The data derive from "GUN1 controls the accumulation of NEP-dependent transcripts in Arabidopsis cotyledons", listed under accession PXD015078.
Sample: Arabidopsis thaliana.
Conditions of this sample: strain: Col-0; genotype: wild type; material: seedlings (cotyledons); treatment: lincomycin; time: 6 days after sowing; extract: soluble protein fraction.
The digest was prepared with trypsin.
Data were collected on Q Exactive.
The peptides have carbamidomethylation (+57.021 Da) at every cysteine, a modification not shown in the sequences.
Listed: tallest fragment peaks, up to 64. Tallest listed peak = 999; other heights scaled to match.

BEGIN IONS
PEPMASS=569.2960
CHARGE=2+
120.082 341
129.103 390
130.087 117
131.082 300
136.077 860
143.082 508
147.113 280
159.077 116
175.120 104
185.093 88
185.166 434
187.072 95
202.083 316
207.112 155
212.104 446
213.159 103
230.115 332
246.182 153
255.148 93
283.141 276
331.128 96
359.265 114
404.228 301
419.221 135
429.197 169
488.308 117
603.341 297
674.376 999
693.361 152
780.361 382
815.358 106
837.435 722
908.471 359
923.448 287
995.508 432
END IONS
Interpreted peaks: y1 (147.113), y2 (246.182), y3 (359.265), y4 (488.308), y5 (603.341), y6 (674.376), y7 (837.435), y7++ (419.221), y8 (908.471), y9 (995.508), b2 (143.082), b3 (230.115), y1-H2O (129.103), y1-NH3 (130.087), b3-H2O (212.104), b4-H2O (283.141), internal AS-CO (131.082), internal AS (159.077), internal LV-CO (185.166), internal AD (187.072), internal LV (213.159), internal ADEL (429.197), imm Y (136.077)
Likeliest peptide: AASAYADELVK - firm
Mods: none | Formula: C50H80N12O18 | Calculated mass: 1136.5714 Da | Precursor error: +5.4 ppm | Matched intensity: 76% | Cleavages seen: 9 of 10 | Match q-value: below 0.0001 | Precursor neutral mass: 1136.577 Da